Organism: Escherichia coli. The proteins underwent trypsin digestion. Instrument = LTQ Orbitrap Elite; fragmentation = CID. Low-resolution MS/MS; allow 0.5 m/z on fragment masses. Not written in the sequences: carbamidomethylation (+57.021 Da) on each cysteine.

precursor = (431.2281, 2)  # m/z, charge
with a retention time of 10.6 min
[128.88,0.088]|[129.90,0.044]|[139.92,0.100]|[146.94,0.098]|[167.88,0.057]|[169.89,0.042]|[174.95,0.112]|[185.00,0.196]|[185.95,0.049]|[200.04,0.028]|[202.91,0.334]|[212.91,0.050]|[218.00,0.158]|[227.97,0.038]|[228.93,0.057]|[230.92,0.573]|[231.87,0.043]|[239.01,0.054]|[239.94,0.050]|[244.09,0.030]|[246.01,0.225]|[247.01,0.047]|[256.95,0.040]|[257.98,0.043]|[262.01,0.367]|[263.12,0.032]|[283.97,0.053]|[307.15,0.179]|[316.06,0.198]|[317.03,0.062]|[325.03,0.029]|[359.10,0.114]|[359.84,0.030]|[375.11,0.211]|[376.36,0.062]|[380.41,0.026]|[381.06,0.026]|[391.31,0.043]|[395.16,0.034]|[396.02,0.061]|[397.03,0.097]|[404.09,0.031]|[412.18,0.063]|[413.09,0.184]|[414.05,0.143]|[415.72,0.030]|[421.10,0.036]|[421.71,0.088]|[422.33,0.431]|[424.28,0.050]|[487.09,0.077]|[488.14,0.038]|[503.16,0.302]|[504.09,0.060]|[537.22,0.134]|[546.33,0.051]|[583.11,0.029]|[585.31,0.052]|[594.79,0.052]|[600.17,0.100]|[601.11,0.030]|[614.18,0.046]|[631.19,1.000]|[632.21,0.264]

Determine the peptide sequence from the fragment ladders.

The precursor ion at m/z 431.2281 carries charge 2+, so its neutral mass is 860.442 Da.

y ladder (C-terminus first), start = water + proton (19.018):
y1 174.95: +155.93 = R
y2 262.01: +87.06 = S
y3 375.11: +113.10 = L/I
y4 503.16: +128.05 = K/Q
y5 631.19: +128.03 = K/Q
Subtracting the last y ion from MH+: 230.26 = possibly D + D, or E + T, or M + V (order not shown)

Take a proton (1.007) as the start and read the b series from the N-terminus:
b2 230.92: +229.91 = possibly D + D, or E + T, or M + V (order not shown)
b3 359.10: +128.18 = K/Q
b4 487.09: +127.99 = K/Q
b5 600.17: +113.08 = L/I
The gap from the last b ion to the whole peptide (MH+, less water) is 243.27, which corresponds to possibly D + K/Q, or E + N, or G + W, or R + S (order not shown)

These steps get as far as (229.91 Da)(K/Q)(K/Q)LSR, leaving the gaps open. I and L are not distinguished.

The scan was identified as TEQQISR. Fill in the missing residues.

229.91 = TE (calculated 230.090)
Its calculated mass is 860.435 Da, and the precursor gives 860.442.

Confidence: near certain, 99%
Matched peaks: y1 at 174.95; y2 at 262.01; y3 at 375.11; y4 at 503.16; y5 at 631.19; y5++ at 316.06; b2 at 230.92; b3 at 359.10; b4 at 487.09; b5 at 600.17; y5-NH3 at 614.18; b2-H2O at 212.91; b5-NH3 at 583.11; a2 at 202.91; precursor-H2O++ at 422.33; y4 iso1 at 504.09; b5 iso1 at 601.11; y5 iso1 at 632.21